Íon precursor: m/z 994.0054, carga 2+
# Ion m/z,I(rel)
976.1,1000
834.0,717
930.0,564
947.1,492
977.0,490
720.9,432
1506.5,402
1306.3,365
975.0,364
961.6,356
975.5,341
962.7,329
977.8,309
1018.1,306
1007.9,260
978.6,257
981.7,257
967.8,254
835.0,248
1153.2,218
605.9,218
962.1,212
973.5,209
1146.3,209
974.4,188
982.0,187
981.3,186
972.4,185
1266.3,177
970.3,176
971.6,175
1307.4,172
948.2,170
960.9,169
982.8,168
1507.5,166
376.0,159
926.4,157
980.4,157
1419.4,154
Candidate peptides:
1. M[Oxidation]YGISLC[Carbamidomethyl]QAILDETK[TMT6plex] (almost certain)
Mods: oxidation on M1, carbamidomethylation on C7 and a TMT 6/10/11-plex tag on K15
Chemical formula: C83[13C]4H144N19[15N]O28S2
Calculated mass: 1986.0005 Da
Precursor error: -2.1 ppm
Cleavages seen: 10 of 14
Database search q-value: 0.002
Protein's organism: Homo sapiens
Precursor neutral mass: 1985.996 Da
Residues whose order the peaks leave open: M1-I4, E13-T14
Marked peaks:
y1 376.0
y3 605.9
y4 720.9
y5 834.0
y6 947.1
y7 1018.1
y8 1146.3
y9 1306.3
y10 1419.4
y11 1506.5
b10 1153.2
b11 1266.3
y5 13C 835.0
y6 13C 948.2
y9 13C 1307.4
y11 13C 1507.5

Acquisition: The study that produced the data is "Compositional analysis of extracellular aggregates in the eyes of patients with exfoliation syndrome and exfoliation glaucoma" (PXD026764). Species of origin: Homo sapiens. The sample: material: lens capsule; fraction: 21% acetonitrile elution step. The enzyme used for digestion was trypsin. Spectra were acquired by CID fragmentation; the instrument was Orbitrap Fusion. Fragment tolerance: 0.5 m/z.